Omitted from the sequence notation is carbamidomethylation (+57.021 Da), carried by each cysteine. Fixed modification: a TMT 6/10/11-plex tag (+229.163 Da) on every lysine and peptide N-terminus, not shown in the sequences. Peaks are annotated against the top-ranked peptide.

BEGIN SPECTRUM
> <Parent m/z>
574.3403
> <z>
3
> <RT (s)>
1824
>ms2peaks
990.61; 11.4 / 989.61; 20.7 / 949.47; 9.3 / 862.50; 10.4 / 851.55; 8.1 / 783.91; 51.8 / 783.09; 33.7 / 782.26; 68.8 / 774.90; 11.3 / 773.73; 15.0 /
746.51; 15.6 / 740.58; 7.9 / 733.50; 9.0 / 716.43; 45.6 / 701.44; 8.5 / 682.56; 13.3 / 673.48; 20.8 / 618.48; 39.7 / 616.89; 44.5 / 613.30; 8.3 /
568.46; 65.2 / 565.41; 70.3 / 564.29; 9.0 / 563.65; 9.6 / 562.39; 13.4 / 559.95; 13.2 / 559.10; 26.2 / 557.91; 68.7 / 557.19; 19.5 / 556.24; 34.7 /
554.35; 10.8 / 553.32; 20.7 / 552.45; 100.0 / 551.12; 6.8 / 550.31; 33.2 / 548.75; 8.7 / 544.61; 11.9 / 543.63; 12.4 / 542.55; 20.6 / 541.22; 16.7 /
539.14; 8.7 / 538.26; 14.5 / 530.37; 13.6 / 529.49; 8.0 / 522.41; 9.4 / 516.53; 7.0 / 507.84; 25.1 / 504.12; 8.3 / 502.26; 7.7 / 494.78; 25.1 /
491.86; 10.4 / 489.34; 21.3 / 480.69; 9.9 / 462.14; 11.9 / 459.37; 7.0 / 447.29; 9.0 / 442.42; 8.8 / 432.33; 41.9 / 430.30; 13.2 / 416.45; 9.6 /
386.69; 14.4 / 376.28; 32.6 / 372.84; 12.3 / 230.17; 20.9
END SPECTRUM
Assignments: 376.28: y1; 489.34: y2; 618.48: y3; 733.50: y4; 862.50: y5; 949.47: y6; 701.44: b2; 430.30: b4^2; 494.78: b5^2; 552.45: b6^2; 616.89: b7^2; 673.48: b8^2 or a2
Putative peptide: KNASEDEIK, high
Mods: only the fixed ones | Monoisotopic mass: 1719.9975 Da | Share of listed intensity explained: 24% | Backbone bonds with an ion: 7 of 8 | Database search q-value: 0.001 | Protein: DnaJ homolog subfamily C member 7 (DNAJC7, Q99615) | Position in protein: 390-398 | Species: Homo sapiens | Residues whose order the peaks leave open: K1-N2

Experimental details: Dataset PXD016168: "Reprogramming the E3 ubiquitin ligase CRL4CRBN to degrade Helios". Organism: Homo sapiens. Experimental condition: run type: fraction series; strain: Jurkat; material: cells; health: T-cell acute lymphoblastic leukemia cell line; time: 4 hours; tmt channels: vehicle (DMSO) x3, ALV1 1 µM, ALV2 1 µM; fraction: 19. Peptides were generated by digestion with trypsin. The instrument was Orbitrap Fusion Lumos, and the fragmentation method was CID. The fragment scans are low resolution (about ±0.5 m/z).